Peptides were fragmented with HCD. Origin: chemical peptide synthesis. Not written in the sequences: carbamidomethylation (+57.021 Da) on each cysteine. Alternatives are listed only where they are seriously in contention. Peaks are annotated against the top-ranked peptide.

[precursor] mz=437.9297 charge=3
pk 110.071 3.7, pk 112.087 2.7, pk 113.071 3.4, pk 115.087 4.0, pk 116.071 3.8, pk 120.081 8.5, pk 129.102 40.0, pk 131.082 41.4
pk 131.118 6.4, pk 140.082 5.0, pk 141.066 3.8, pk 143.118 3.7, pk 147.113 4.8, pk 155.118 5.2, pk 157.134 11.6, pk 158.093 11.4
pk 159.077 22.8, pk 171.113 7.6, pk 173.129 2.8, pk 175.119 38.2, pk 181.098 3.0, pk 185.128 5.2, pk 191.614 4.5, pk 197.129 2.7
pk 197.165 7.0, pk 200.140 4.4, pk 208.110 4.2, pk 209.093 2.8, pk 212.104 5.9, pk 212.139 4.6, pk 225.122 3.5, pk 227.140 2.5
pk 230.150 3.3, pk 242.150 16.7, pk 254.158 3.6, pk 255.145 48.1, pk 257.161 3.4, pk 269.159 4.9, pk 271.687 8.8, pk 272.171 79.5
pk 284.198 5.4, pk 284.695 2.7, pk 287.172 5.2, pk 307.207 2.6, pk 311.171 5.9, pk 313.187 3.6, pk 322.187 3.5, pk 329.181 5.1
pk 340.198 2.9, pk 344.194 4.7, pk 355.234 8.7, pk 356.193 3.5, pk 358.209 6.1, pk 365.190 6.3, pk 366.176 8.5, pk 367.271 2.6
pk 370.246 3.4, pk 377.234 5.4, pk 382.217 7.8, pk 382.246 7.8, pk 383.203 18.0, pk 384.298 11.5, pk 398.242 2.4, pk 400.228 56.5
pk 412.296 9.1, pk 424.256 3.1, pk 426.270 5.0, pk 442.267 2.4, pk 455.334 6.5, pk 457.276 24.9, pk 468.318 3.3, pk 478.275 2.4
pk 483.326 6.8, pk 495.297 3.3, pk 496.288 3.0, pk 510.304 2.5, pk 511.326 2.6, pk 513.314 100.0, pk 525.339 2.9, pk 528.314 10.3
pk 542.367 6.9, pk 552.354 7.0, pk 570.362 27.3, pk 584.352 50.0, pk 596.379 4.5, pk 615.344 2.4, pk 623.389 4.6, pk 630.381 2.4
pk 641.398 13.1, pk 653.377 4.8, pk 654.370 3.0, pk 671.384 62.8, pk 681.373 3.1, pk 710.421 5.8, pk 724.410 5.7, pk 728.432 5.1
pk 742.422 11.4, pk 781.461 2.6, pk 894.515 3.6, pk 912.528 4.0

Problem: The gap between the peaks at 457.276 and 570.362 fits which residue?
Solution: The residue mass of leucine or isoleucine (L/I) is 113.084, which matches the gap of 113.086.

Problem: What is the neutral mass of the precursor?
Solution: 1310.767 Da, from (m/z − 1.00728) × 3.

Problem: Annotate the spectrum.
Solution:
m/z 175.119: y1
m/z 272.171: y2
m/z 400.228: y3
m/z 513.314: y4
m/z 257.161: y4^2
m/z 584.352: y5
m/z 671.384: y6
m/z 742.422: y7
m/z 912.528: y9
m/z 159.077: b2
m/z 287.172: b3
m/z 457.276: b5
m/z 570.362: b6
m/z 641.398: b7
m/z 728.432: b8
m/z 158.093: y1-17
m/z 255.145: y2-17
m/z 383.203: y3-17
m/z 496.288: y4-17
m/z 653.377: y6-18
m/z 724.410: y7-18
m/z 894.515: y9-18
m/z 141.066: b2-18
m/z 269.159: b3-18
m/z 382.246: b4-18
m/z 552.354: b6-18
m/z 623.389: b7-18
m/z 710.421: b8-18
m/z 781.461: b9-18
m/z 131.082: a2
m/z 542.367: a6
m/z 143.118: internal-IG-28
m/z 157.134: internal-LA-28
m/z 171.113: internal-IG
m/z 185.128: internal-LA
m/z 200.140: internal-AK
m/z 242.150: internal-LQ
m/z 284.198: internal-IGL
m/z 313.187: internal-ALQ
m/z 329.181: internal-GLAS
m/z 355.234: internal-IGLA
m/z 370.246: internal-AKIG
m/z 412.296: internal-KIGL
m/z 112.087: Imm-R-17

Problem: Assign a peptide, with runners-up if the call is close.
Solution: SAKIGLASALQPR
Confidence: very high

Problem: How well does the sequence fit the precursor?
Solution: The error is +0.2 ppm, given a calculated m/z of 437.9296.